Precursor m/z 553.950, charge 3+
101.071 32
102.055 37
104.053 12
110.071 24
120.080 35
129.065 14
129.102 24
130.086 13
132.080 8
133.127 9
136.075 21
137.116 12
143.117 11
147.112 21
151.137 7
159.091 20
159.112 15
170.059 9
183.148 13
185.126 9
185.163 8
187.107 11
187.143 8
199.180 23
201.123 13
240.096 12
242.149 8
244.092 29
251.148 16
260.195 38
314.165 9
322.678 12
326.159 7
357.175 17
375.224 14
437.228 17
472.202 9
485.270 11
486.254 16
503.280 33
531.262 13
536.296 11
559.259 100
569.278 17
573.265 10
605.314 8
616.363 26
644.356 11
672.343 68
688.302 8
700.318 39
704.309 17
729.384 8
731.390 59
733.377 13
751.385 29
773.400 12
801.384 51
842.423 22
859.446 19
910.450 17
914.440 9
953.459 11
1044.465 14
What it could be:
  WRSEIEQDIQDLK - 99%
Mods: none | Molecular formula: C72H114N20O25 | Intensity explained: 56% | Bonds covered: 9 of 12 | From protein: Ubiquitin carboxyl-terminal hydrolase 28 (USP28, Q96RU2) | Protein positions: 548-560 | Neutral mass: 1658.828 Da
Ions assigned: 101.071 imm. Q, 102.055 imm. E, 129.102 y1-H2O, 130.086 y1-NH3, 147.112 y1, 159.091 imm. W, 242.149 internal-IQ, 244.092 internal-QD, 260.195 y2, 326.159 b2-NH3, 357.175 internal-QDI, 375.224 y3, 472.202 internal-DIQD, 485.270 y4-H2O, 486.254 y4-NH3, 503.280 y4, 531.262 a4, 559.259 b4, 616.363 y5, 672.343 b5, 731.390 y6, 801.384 b6, 842.423 y7-NH3, 859.446 y7, 1044.465 b8

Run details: Sample: Homo sapiens. The sample: extract: whole proteome; method: triplex SILAC (light/medium/heavy), basic reversed-phase fractionation, Q Exactive; silac mix: light lenalidomide 1 uM, medium lenalidomide 10 uM, heavy DMSO; fraction: 18. Digestion was done with trypsin. Fragmentation = HCD.